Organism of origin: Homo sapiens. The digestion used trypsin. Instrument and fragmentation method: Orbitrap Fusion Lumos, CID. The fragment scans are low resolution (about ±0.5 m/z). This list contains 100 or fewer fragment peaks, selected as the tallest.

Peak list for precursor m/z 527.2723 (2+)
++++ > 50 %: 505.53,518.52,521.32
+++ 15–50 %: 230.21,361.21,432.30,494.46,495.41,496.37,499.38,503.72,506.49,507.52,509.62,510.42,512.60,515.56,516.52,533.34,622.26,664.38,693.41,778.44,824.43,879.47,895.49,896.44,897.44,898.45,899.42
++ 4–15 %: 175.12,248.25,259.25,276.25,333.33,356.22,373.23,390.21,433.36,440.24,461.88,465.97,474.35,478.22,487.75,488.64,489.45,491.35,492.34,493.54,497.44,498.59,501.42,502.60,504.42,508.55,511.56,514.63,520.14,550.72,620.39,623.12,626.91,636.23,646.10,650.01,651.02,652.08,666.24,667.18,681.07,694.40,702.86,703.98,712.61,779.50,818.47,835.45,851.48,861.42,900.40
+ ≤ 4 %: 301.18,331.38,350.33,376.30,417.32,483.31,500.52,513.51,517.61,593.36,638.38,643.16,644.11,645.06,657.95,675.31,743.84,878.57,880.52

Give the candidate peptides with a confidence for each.
[TMT6plex]-MATMNTR [0.99]

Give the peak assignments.
175.12 (y1); 276.25 (y2); 390.21 (y3); 521.32 (y4); 622.26 (y5); 693.41 (y6); 361.21 (b1); 432.30 (b2); 533.34 (b3); 664.38 (b4); 778.44 (b5); 879.47 (b6); 373.23 (y3-NH3); 861.42 (b6-H2O); 333.33 (a1); 851.48 (a6); 518.52 (p-H2O++); 433.36 (b2 iso1); 623.12 (y5 iso1); 694.40 (y6 iso1); 779.50 (b5 iso1); 880.52 (b6 iso1)

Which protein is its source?
CREB-binding protein (CREBBP, Q92793), residues 1869 to 1875.

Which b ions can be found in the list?
b1, b2, b3, b4, b5 and b6.

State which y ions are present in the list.
y1, y2, y3, y4, y5 and y6.

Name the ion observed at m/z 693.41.
The ion y6 gives the peak at m/z 693.41; it corresponds to the last 6 residues (ATMNTR), charge 1+.